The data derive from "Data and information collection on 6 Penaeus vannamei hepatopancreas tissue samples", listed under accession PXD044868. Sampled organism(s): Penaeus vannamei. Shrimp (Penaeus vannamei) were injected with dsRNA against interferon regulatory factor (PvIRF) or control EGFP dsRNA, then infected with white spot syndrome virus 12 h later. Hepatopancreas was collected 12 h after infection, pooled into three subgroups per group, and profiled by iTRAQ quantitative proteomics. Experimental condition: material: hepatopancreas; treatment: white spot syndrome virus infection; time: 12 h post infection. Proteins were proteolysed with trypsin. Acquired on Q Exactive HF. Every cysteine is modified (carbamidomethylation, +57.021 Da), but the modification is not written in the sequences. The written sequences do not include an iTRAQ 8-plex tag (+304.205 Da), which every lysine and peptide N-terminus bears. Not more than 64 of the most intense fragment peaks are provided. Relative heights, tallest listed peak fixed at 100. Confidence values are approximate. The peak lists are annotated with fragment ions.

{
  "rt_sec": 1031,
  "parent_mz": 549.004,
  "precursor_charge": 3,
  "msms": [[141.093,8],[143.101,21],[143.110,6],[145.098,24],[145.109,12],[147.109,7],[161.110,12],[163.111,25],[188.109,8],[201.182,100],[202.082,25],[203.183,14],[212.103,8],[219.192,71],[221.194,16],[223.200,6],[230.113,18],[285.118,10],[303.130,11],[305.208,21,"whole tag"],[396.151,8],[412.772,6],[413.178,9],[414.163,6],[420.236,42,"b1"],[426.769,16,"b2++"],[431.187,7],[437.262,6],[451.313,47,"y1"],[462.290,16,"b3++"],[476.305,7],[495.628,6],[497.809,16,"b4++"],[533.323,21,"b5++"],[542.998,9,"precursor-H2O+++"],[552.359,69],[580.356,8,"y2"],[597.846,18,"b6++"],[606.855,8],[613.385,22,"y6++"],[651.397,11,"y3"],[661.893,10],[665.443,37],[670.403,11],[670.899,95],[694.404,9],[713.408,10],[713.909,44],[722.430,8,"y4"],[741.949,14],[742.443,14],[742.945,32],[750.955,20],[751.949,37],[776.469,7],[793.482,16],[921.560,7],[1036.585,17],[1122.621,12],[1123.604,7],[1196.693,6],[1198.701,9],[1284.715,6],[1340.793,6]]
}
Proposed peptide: DKAAAEK
Estimated confidence: 99%
Calculated mass: 1643.9974 Da; Explained intensity: 21%; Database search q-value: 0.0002; Protein match: Putative myosin heavy chain, muscle-like (C7M84_008710, A0A3R7P1J2); Organism: Penaeus vannamei; Peptide ends: one end was not made by the enzyme